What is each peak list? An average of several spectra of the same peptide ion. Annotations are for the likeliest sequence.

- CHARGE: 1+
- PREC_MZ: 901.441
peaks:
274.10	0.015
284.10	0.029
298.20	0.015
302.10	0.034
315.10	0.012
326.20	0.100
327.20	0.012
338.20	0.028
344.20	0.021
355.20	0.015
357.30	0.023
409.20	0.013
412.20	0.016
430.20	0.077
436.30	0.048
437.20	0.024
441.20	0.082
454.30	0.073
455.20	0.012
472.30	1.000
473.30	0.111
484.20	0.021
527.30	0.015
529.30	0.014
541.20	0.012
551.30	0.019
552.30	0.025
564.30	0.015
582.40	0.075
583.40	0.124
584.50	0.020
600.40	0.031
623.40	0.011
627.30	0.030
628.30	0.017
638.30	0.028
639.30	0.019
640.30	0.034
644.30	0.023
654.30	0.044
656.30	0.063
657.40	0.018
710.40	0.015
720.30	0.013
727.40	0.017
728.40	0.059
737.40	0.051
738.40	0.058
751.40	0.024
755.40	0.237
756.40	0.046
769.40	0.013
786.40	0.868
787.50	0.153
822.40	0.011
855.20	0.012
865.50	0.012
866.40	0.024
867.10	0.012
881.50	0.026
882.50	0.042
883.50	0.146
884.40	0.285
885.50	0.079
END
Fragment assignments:
- y_4, 472.30
- y_5 +Q, 600.40
- y_6 +W, 786.40
- b_6, 755.40
- y_5-NH3, 583.40
- b_5-H2O, 638.30
- precursor-H2O, 883.50
- precursor-NH3, 884.40
- y_4 M+1, 473.30
- y_5-NH3 M+1, 584.50
- b_6 M+1, 756.40
- y_6 M+1, 787.50
Leading candidate: DWQPEVK
Certainty: 99%
Modified residues: none; Molecular formula: C41H60N10O13; Theoretical neutral mass: 900.4341 Da; Share of listed intensity explained: 66%; Protein: Protein-export protein SecB (secB, P0AG86); Species: Escherichia coli; Stretches of unproven order: P4-V6

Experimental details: The sample under study is from Escherichia coli. The spectra were recorded with CID fragmentation. Fragments were measured at unit resolution, so match them within 0.5 m/z.